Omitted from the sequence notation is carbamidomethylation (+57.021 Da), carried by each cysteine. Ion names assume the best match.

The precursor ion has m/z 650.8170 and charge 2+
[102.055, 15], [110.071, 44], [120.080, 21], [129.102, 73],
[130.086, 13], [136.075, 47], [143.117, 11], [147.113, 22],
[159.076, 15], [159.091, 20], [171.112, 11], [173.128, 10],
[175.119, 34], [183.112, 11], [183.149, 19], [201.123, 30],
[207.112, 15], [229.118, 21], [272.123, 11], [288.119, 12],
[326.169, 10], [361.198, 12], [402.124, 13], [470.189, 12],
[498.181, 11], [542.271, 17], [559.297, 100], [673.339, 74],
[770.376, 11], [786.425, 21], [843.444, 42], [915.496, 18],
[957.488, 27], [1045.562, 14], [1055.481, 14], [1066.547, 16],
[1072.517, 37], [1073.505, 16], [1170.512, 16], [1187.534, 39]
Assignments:
y1 175.119
y2 361.198
y4 559.297
y5 673.339
y6 786.425
y7 843.444
y8 957.488
y9 1072.517
y10 1187.534
b2 229.118
y4-NH3 542.271
y9-NH3 1055.481
y10-NH3 1170.512
b5-NH3 498.181
a2 201.123
GL-CO internal 143.117
GL internal 171.112
DDNG internal 402.124
imm(W) 159.091
First choice: IDDNGLNPTWR [99%]
Calculated monoisotopic mass: 1299.6208 Da | Error: -1.0 ppm | Cleavages seen: 9 of 10 | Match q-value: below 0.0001 | Organism: Mytilus edulis

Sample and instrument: Sampled organism(s): Mytilus edulis. The proteins were cleaved with trypsin. Spectrometer: Q Exactive.